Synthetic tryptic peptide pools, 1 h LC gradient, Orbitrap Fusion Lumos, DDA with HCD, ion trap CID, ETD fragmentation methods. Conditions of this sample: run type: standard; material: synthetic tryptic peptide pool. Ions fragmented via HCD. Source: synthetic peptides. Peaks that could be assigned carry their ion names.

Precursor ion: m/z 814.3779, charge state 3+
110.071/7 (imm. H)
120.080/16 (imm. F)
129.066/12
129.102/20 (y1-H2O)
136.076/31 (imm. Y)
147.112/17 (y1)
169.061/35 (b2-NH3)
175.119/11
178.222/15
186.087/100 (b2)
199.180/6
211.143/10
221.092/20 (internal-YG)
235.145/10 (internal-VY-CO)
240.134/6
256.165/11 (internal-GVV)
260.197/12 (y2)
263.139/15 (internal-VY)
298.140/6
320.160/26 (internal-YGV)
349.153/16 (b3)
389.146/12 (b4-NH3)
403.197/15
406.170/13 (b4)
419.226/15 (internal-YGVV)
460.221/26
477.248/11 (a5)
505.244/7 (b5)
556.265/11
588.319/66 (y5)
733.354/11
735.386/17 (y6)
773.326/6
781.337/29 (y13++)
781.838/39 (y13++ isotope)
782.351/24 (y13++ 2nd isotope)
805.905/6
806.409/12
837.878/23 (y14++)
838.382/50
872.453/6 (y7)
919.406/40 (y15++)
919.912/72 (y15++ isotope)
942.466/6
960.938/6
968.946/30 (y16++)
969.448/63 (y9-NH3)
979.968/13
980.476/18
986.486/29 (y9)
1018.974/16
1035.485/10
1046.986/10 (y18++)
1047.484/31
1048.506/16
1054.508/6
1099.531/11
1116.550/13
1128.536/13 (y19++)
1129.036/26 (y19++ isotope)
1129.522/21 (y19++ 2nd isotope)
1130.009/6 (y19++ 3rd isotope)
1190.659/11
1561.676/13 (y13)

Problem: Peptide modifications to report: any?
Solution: Yes, this peptide carries carbamidomethylation on C9 and carbamidomethylation on C18.

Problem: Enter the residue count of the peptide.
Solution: Its length is 21 residues.

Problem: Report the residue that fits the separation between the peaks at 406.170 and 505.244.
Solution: Taking the difference yields 99.074, in agreement with valine (V), residue mass 99.068.

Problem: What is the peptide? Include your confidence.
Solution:
#1 GQYGVVYLC[Carbamidomethyl]DNWGGHFPC[Carbamidomethyl]ALK (0.99)

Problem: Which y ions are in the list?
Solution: y1, y2, y5, y6, y7, y9, y13, y14, y15, y16, y18 and y19.

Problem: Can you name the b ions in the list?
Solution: b2, b3, b4 and b5.

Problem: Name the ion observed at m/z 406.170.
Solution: The ion b4 gives the peak at m/z 406.170; it corresponds to the first 4 residues (GQYG), charge 1+.